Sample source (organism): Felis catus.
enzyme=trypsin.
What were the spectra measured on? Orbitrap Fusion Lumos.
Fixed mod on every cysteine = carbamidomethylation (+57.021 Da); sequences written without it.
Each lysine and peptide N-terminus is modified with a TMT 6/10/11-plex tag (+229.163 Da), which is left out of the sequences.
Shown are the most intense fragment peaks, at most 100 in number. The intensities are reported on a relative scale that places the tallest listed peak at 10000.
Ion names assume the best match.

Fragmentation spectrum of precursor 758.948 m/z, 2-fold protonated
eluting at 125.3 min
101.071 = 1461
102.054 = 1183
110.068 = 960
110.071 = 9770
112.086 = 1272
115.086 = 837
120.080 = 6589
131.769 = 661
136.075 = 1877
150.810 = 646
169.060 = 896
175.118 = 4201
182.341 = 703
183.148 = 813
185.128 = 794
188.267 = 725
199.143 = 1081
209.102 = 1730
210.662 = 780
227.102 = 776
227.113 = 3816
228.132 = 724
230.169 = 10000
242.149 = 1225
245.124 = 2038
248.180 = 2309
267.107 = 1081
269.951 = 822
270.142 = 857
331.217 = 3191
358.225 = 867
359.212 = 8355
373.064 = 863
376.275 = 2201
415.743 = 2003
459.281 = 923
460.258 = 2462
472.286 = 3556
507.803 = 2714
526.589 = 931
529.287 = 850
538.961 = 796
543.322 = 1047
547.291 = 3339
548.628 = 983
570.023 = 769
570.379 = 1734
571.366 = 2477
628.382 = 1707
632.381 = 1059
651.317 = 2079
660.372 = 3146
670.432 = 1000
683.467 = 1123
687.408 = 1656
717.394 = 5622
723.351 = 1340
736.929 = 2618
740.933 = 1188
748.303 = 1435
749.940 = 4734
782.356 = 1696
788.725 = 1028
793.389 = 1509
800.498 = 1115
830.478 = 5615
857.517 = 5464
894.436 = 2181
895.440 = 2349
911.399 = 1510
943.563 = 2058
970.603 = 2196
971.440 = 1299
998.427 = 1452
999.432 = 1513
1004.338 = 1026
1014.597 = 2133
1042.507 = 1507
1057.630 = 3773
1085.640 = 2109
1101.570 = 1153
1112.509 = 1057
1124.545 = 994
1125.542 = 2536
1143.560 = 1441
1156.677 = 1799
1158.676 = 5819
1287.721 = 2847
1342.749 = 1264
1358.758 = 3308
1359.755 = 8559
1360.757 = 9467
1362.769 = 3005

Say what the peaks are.
230.169,cleaved tag
359.212,b1
1158.676,y12
717.394,b5
830.478,b6
857.517,y9
749.940,precursor-H2O++
175.118,y1
1057.630,y11
547.291,b3
331.217,a1
660.372,b4
460.258,b2
970.603,y10
1014.597,b8
1085.640,b9
943.563,b7
245.124,y2-NH3
1156.677,b10
687.408,y7
112.086,imm. R-NH3
242.149,int AAV
102.054,imm. E
800.498,y8
632.381,a4

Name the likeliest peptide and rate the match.
ETSIGILAAAVSR
Chance of being right: 99%
Alternatives: none close
Another precursor seems to contribute: EYEMESLFEHYCYSR [z=3] - b3 651.317, y5 748.303, b4 782.356, b5 911.399, b6 998.427